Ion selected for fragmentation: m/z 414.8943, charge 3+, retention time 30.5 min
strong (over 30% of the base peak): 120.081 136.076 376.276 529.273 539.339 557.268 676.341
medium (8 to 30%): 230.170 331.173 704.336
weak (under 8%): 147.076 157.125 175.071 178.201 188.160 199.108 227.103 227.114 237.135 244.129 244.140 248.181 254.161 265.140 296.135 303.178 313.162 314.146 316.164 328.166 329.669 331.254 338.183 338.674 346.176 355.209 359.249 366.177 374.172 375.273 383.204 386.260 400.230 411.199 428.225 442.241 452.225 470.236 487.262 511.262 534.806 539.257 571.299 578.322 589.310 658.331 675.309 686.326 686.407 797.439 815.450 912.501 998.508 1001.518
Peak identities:
y1 +K(+229.16)	376.276
y2 +Y	539.339
y3 +F	686.407
y4 +E	815.450
y5 +P	912.501
y6++ +R	534.806
y7++ +S	578.322
b2 +SS	175.071
b3 +R	331.173
b4 +P	428.225
b5 +E	557.268
b6 +F	704.336
y1-NH3	359.249
y4-H2O	797.439
b3-H2O	313.162
b3-NH3	314.146
b4-NH3	411.199
b5-H2O	539.257
b6-H2O	686.326
a2	147.076
a3	303.178
a4	400.230
a5	529.273
a6	676.341
int PE-CO	199.108
int PE	227.103
int SR	244.140
int RP	254.161
int PEF	374.172
int RPE	383.204
int SRPE	470.236
immonium F	120.081
immonium Y	136.076
whole tag	230.170
Suggested sequence: SSRPEFYK(+229.16)
Certainty: very strong
PTMs: a TMT 6/10/11-plex tag on K8; Formula: C54[13C]4H88N13[15N]O16; Theoretical neutral mass: 1241.6607 Da; Precursor error: +0.3 ppm; Bonds covered: 7 of 7; Source protein: Plasminogen (Plg, P20918); Residues: 629-636; Neutral mass: 1241.661 Da; Order taken from the database: none

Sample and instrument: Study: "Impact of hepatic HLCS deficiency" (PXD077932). The analysed material came from Mus musculus. Recorded for this sample: run type: fraction series; material: liver; genotype: Hlcs floxed; time: 24 h fasted; tmt mix: eGFP-injected control and iCre-injected Hlcs liver knockout; fraction: 22. Protein cleavage by trypsin. How were the spectra acquired? On Orbitrap Fusion Lumos, using HCD.